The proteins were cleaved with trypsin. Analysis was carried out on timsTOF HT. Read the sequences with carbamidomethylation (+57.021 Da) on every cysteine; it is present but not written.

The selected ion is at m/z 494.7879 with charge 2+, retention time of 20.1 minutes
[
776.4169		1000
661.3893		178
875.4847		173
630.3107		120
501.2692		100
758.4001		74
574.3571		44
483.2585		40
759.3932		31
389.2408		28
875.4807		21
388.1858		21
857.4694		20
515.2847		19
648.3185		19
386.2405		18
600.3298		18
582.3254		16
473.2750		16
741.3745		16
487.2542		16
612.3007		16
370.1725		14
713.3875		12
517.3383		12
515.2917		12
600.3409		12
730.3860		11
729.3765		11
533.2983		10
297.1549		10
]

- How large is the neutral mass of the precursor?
  The value is 987.561 Da, the product of (m/z − 1.00728) and 2.

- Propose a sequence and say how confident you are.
    LVN[+0.9840]SGKLEK, probability 0.99

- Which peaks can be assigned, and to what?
  386.2405 = internal-SGKL, 388.1858 = internal-N[+0.9840]SGK, 389.2408 = y3, 517.3383 = y4, 574.3571 = y5, 582.3254 = b6-H2O, 661.3893 = y6, 758.4001 = y7-H2O, 759.3932 = y7-NH3, 776.4169 = y7, 857.4694 = y8-H2O, 875.4847 = y8

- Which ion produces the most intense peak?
  You are looking at y7 at m/z 776.4169, which corresponds to the last 7 residues (NSGKLEK), charge 1+.

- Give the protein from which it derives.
  T9SS C-terminal target domain-containing protein (D1632_11050, A0A3M7LD22), residues 940 to 948.

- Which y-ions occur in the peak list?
  y3, y4, y5, y6, y7 and y8.

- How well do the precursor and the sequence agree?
  The theoretical m/z is 494.7873, which gives an error of +1.2 ppm.